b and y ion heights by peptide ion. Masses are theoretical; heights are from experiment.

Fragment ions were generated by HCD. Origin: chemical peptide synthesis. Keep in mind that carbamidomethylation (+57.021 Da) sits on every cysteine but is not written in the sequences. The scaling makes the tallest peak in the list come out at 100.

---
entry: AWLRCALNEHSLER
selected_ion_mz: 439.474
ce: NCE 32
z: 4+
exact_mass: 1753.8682
mass: [175.119, 258.124, 304.162, 321.172, 385.693, 417.246, 442.715, 462.230, 499.257, 499.925, 504.278, 534.775, 561.951, 614.791, 641.337, 687.340, 692.841, 749.383, 770.379, 884.422]
RelativeIntensity: [17, 16, 6, 27, 5, 14, 8, 7, 4, 100, 82, 3, 30, 3, 32, 6, 2, 6, 9, 9]
label: ["y1", "b2", "y2", "y5²⁺", "y6²⁺", "y3", "y7²⁺", "y11³⁺", "y8²⁺", "y12³⁺", "y4", "y9²⁺", "y13³⁺", "y10²⁺", "y5", "b5", "y11²⁺", "y12²⁺", "y6", "y7"]

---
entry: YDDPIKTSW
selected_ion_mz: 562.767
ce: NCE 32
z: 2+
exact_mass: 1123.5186
mass: [205.097, 279.098, 292.129, 366.208, 394.124, 521.272, 604.261, 634.356, 731.409, 846.436, 961.463]
RelativeIntensity: [37, 73, 20, 33, 56, 80, 9, 29, 100, 38, 23]
label: ["y1", "b2", "y2", "y6²⁺", "b3", "y4", "b5", "y5", "y6", "y7", "y8"]

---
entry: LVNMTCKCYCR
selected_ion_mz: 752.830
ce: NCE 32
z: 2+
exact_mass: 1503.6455
mass: [175.119, 213.160, 327.203, 335.150, 498.213, 524.212, 559.291, 589.732, 646.754, 658.244, 696.288, 786.339, 946.369, 1047.417, 1178.457, 1292.500]
RelativeIntensity: [19, 29, 43, 8, 18, 7, 5, 25, 100, 39, 25, 26, 61, 92, 28, 56]
label: ["y1", "b2", "b3", "y2", "y3", "y7²⁺", "b5", "y8²⁺", "y9²⁺", "y4", "y10²⁺", "y5", "y6", "y7", "y8", "y9"]

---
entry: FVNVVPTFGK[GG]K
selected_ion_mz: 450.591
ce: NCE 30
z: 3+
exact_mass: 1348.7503
mass: [147.113, 247.144, 361.187, 389.251, 396.224, 445.758, 446.272, 460.255, 559.324, 593.341, 656.377, 694.388, 791.441, 890.509, 989.578]
RelativeIntensity: [20, 28, 40, 19, 44, 6, 37, 46, 15, 49, 4, 29, 100, 10, 9]
label: ["y1", "b2", "b3", "y2", "y6²⁺", "y7²⁺", "y3", "b4", "b5", "y4", "b6", "y5", "y6", "y7", "y8"]

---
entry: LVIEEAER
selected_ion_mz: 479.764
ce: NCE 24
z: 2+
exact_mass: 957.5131
mass: [175.119, 213.160, 326.244, 373.688, 375.199, 423.222, 455.286, 504.241, 633.284, 746.368, 845.436]
RelativeIntensity: [2, 51, 4, 24, 5, 2, 1, 15, 32, 100, 7]
label: ["y1", "b2", "b3", "y6²⁺", "y3", "y7²⁺", "b4", "y4", "y5", "y6", "y7"]

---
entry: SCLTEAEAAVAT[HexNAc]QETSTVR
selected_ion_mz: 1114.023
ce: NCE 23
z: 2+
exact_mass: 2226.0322
mass: [175.119, 462.202, 462.267, 563.315, 692.357, 791.324, 820.416, 862.361, 933.398, 1032.467, 1103.504, 1124.543, 1195.580, 1365.686]
RelativeIntensity: [8, 12, 14, 15, 14, 15, 10, 31, 62, 100, 38, 33, 54, 10]
label: ["y1", "b4", "y4", "y5", "y6", "b7", "y7", "b8", "b9", "b10", "b11", "y8", "y9", "y11"]

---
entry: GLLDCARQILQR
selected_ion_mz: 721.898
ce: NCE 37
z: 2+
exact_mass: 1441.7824
mass: [171.113, 175.119, 284.197, 303.178, 399.224, 407.256, 416.262, 442.775, 457.729, 514.271, 522.790, 529.346, 559.254, 580.304, 630.292, 636.846, 657.404, 693.388, 786.393, 914.451, 1027.535, 1140.619, 1159.600, 1268.678]
RelativeIntensity: [22, 58, 7, 12, 9, 2, 16, 6, 3, 8, 100, 9, 1, 6, 1, 5, 17, 2, 7, 10, 24, 11, 1, 9]
label: ["b2", "y1", "b3", "y2", "b4", "y6²⁺", "y3", "y7²⁺", "b8²⁺", "b9²⁺", "y8²⁺", "y4", "b5", "y9²⁺", "b6", "y10²⁺", "y5", "y11²⁺", "b7", "b8", "b9", "b10", "y9", "b11"]

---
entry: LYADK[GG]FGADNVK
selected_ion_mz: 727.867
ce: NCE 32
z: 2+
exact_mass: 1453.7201
mass: [147.113, 246.181, 277.155, 348.192, 360.224, 463.219, 475.251, 496.762, 546.288, 554.275, 589.794, 603.310, 671.325, 705.357, 750.378, 992.516, 1107.543, 1178.580, 1341.643]
RelativeIntensity: [21, 4, 53, 8, 19, 5, 17, 12, 16, 5, 13, 81, 21, 10, 100, 36, 53, 78, 9]
label: ["y1", "y2", "b2", "b3", "y3", "b4", "y4", "y8²⁺", "y5", "y9²⁺", "y10²⁺", "y6", "y11²⁺", "b5", "y7", "y8", "y9", "y10", "y11"]

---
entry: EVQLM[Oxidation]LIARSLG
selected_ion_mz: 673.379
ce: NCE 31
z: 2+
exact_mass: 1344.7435
mass: [189.123, 229.118, 357.177, 438.752, 470.261, 495.294, 559.324, 616.378, 617.296, 729.462, 876.497, 989.581, 1117.640, 1157.635]
RelativeIntensity: [43, 25, 54, 5, 32, 8, 9, 100, 8, 93, 85, 73, 28, 11]
label: ["y2", "b2", "b3", "y8²⁺", "b4", "y9²⁺", "y10²⁺", "y6", "b5", "y7", "y8", "y9", "y10", "b10"]

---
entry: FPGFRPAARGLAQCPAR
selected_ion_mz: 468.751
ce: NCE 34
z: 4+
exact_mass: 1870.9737
mass: [172.108, 175.119, 245.128, 246.156, 343.209, 503.239, 524.284, 529.288, 543.291, 575.642, 621.349, 631.298, 634.338, 685.378, 702.335, 872.441]
RelativeIntensity: [2, 11, 1, 1, 17, 5, 3, 2, 53, 100, 2, 2, 14, 3, 2, 2]
label: ["y3²⁺", "y1", "b2", "y2", "y3", "y4", "y14³⁺", "b10²⁺", "y15³⁺", "y16³⁺", "b12²⁺", "y5", "y12²⁺", "b13²⁺", "y6", "y8"]

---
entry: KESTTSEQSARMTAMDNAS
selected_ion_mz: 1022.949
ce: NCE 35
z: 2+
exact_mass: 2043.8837
mass: [258.145, 345.177, 446.225, 547.272, 709.282, 719.336, 754.854, 763.347, 820.374, 877.888, 891.405, 934.909, 970.428, 978.437, 996.424, 1067.461, 1154.493, 1205.576, 1282.551, 1411.594, 1498.626]
RelativeIntensity: [45, 27, 11, 19, 8, 23, 26, 21, 24, 100, 23, 55, 37, 15, 19, 27, 39, 13, 34, 13, 19]
label: ["b2", "b3", "b4", "b5", "y7", "b13²⁺", "b14²⁺", "b7", "b15²⁺", "b16²⁺", "b8", "b17²⁺", "b18²⁺", "b9", "y9", "y10", "y11", "b11", "y12", "y13", "y14"]

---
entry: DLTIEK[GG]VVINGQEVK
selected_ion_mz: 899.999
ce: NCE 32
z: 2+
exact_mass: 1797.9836
mass: [147.113, 229.118, 246.181, 330.166, 375.224, 443.250, 503.282, 560.304, 572.293, 614.356, 674.347, 787.431, 814.430, 886.499, 913.499, 985.568, 1012.567, 1227.706, 1356.748, 1469.832]
RelativeIntensity: [17, 43, 15, 59, 8, 9, 3, 32, 11, 7, 60, 63, 13, 100, 10, 77, 6, 40, 46, 10]
label: ["y1", "b2", "y2", "b3", "y3", "b4", "y4", "y5", "b5", "y10²⁺", "y6", "y7", "b6", "y8", "b7", "y9", "b8", "y10", "y11", "y12"]

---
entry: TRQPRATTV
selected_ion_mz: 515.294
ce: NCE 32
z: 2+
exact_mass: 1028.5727
mass: [118.086, 219.134, 258.156, 320.182, 386.215, 406.230, 456.754, 464.770, 644.373, 772.431]
RelativeIntensity: [16, 48, 30, 33, 26, 11, 25, 17, 72, 100]
label: ["y1", "y2", "b2", "y3", "b3", "b7²⁺", "b8²⁺", "y8²⁺", "y6", "y7"]